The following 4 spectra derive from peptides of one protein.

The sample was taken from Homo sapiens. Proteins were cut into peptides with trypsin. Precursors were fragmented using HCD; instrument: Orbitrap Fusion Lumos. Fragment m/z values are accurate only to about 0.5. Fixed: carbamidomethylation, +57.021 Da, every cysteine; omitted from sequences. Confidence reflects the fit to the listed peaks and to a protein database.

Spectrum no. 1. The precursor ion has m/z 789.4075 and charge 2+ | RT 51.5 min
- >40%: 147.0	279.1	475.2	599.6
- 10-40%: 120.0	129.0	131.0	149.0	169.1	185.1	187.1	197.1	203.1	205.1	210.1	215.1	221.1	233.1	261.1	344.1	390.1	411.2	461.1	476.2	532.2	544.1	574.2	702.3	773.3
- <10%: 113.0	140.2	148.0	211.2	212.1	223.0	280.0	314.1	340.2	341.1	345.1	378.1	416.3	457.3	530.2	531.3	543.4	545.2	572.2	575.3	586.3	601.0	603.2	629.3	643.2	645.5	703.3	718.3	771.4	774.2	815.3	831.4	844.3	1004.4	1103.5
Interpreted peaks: y2 +M(ox)L (279.1), y3 +V (378.1), y4 +P (475.2), b2 +FL (261.1), b3 +E (390.1), b4 +A (461.1), b6 +LQ (702.3), b7 +A (773.3), b8 +A (844.3), b10 +CV (1103.5), a2 (233.1), y5 or b5 (574.2), y9 or b9 (1004.4), y4 13C (476.2), b7 13C (774.2)
Suggested sequence: FLEALQAACVPVM(ox)L
Estimated confidence: confident
Next best: none

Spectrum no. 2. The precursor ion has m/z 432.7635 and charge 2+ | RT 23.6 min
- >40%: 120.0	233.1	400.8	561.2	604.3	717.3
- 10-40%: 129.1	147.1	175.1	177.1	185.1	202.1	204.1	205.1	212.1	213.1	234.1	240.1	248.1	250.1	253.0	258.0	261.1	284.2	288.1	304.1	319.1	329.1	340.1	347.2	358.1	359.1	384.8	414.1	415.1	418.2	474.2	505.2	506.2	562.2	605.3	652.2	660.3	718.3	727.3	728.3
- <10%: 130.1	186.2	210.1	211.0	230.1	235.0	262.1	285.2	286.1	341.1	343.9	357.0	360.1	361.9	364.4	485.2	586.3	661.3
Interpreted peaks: y1 +K (147.1), y2 +T (248.1), y3 +V (347.2), y4 +A (418.2), y5 +S (505.2), y6 +V (604.3), y7 +L (717.3), b2 +FL (261.1), y1-H2O (129.1), y2-H2O (230.1), y3-H2O (329.1), y6-H2O (586.3), a2 (233.1), y5 13C (506.2), y6 13C (605.3)
Suggested sequence: FLVSAVTK
Estimated confidence: confident
Next best: none

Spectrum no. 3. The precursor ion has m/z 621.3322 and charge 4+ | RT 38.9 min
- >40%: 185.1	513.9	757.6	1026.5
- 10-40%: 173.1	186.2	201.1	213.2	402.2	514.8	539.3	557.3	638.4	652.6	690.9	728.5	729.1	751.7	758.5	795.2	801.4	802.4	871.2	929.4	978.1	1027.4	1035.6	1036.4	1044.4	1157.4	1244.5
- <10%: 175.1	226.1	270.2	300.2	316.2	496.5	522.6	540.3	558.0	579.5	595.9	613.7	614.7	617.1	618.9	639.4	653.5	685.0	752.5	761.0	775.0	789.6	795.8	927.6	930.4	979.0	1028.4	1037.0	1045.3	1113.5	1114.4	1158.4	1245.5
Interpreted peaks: y1 +R (175.1), y3 +NL (402.2), y4 +H (539.3), y5 +V (638.4), y6 +Y (801.4), y7 +Q (929.4), y8 +P (1026.5), y8^2 (513.9), y9 +S (1113.5), y9^2 (557.3), y10^2 +L (613.7), y14^2 (871.2), y15^2 +L (927.6), y15^3 (618.9), y16^2 +T (978.1), y16^3 (652.6), y17^2 +D (1035.6), y17^3 (690.9), y19^3 +SL (757.6), y20^3 +L (795.2), b2 +VL (213.2), b3 +S (300.2), b13^2 (729.1), a2 (185.1), precursor-H2O^4 (617.1), y4 13C (540.3), y5 13C (639.4), y6 13C (802.4), y7 13C (930.4), y8 13C (1027.4), y9 13C (1114.4)
Suggested sequence: VLSLDTLDRDQLSPQYVHNLR
Estimated confidence: confident
Next best: none

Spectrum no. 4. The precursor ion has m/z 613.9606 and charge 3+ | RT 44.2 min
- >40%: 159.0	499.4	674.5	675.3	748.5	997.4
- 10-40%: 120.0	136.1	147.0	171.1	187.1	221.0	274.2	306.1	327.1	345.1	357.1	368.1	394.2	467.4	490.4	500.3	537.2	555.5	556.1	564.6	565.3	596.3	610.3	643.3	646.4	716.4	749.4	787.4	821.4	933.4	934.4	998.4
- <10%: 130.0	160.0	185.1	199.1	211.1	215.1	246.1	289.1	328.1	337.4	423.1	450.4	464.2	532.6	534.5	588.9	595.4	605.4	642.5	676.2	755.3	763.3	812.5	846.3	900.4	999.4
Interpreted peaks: y4 (537.2), y5 +H (674.5), y6 +I (787.4), y6^2 (394.2), y7 +L (900.4), y8 +P (997.4), y10^2 +YM (646.4), y12^2 +FG (748.5), b3 +ASW (345.1), b3-H2O (327.1), b11-H2O^2 (643.3), y8^2 or y12^3 (499.4), imm. F (120.0), imm. Y (136.1), y8 13C (998.4)
Suggested sequence: ASWFGYMPLIHSQM(ox)R
Estimated confidence: confident
Next best: none

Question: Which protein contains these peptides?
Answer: Exostosin-1 (EXT1, Q16394).

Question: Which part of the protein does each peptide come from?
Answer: VLSLDTLDRDQLSPQYVHNLR (155-175), FLEALQAACVPVML (347-360), FLVSAVTK (659-666), ASWFGYMPLIHSQMR (709-723).

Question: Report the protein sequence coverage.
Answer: In residues: 58 of 746, or 8%.